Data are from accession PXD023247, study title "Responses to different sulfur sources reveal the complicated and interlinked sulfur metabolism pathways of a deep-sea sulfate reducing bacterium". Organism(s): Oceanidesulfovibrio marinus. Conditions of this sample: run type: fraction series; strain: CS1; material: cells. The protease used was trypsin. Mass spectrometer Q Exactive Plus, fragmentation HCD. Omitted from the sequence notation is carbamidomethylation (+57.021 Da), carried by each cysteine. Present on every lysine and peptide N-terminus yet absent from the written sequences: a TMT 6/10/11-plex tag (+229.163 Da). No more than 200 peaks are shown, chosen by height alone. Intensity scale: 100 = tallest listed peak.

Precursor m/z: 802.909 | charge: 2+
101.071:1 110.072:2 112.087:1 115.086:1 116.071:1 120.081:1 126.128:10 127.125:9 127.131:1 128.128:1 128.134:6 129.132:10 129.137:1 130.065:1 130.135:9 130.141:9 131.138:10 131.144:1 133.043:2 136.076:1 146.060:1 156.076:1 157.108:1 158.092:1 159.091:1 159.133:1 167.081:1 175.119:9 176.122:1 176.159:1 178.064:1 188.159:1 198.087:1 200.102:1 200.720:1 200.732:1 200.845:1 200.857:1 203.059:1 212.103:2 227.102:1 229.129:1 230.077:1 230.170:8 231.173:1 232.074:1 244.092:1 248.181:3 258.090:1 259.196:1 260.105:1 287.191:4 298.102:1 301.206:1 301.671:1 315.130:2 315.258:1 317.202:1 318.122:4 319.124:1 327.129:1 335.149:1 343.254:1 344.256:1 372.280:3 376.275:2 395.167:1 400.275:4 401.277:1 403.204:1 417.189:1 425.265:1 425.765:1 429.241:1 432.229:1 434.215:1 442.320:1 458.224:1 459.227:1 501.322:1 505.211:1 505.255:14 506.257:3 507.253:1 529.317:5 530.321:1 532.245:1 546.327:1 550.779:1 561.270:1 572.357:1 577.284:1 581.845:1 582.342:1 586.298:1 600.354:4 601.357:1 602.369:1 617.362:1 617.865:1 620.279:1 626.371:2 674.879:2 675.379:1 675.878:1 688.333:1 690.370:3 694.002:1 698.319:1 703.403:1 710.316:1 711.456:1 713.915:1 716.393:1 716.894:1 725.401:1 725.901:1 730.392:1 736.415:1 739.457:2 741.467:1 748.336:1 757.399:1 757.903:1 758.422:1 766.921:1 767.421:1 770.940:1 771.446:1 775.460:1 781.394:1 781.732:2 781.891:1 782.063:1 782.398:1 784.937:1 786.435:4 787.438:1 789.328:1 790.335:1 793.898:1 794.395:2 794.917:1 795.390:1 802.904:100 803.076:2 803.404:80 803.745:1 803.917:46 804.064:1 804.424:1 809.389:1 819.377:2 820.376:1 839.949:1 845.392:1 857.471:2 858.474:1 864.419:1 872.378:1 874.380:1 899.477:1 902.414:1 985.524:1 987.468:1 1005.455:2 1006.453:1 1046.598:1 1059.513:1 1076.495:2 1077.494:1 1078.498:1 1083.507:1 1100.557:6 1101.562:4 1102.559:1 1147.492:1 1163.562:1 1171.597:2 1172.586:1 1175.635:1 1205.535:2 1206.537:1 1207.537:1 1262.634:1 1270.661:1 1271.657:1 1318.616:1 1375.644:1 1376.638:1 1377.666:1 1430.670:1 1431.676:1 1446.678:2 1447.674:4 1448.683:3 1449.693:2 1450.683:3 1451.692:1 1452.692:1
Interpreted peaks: y1+ 175.119, y2+ 335.149, y3+ 434.215, y4+ 505.255, y5+ 620.279, y6+ 748.336, y7+ 819.377, y8+ 1005.455, y9+ 1076.495, y10+ 1205.535, y11+ 1318.616, b1+ 287.191, b2+ 400.275, b3+ 529.317, b4+ 600.354, b5+ 786.435, b6+ 857.471, b7+ 985.524, b8+ 1100.557, b9+ 1171.597, b10+ 1270.661, y1-H2O+ 157.108, y1-NH3+ 158.092, y2-NH3+ 318.122, y3-NH3+ 417.189, a1+ 259.196, a2+ 372.280, a3+ 501.322, a4+ 572.357, p-H2O++ 793.898, p-NH3++ 794.395, p++ 802.904, internal AQ 200.102, internal QD 244.092, internal VC 260.105, internal AQD 315.130, imm Q 101.071, imm R-NH3 112.087, imm C(cam) 133.043, imm W 159.091, intact tag 230.170, tag reporter 126.128, tag reporter 127.125, tag reporter 127.131, tag reporter 128.128, tag reporter 128.134, tag reporter 129.132, tag reporter 129.137, tag reporter 130.135, tag reporter 130.141, tag reporter 131.138, tag reporter 131.144, y1+ isotope 176.122, intact tag isotope 231.173, y2-NH3+ isotope 319.124, b2+ isotope 401.277, y4+ isotope 506.257, b3+ isotope 530.321, b4+ isotope 601.357, b5+ isotope 787.438, p++ isotope 803.404, y7+ isotope 820.376, b6+ isotope 858.474, y8+ isotope 1006.453, y9+ isotope 1077.494, y9+ 2nd isotope 1078.498, b8+ isotope 1101.562, b8+ 2nd isotope 1102.559, y10+ isotope 1206.537, y10+ 2nd isotope 1207.537, b10+ isotope 1271.657
Proposed sequence: GIEAWAQDAVCR
Est. probability: 99%
Alternatives: none
Share of listed intensity explained: 70% | Backbone bonds with an ion: 11 of 11 | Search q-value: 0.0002 | Precursor neutral mass: 1603.803 Da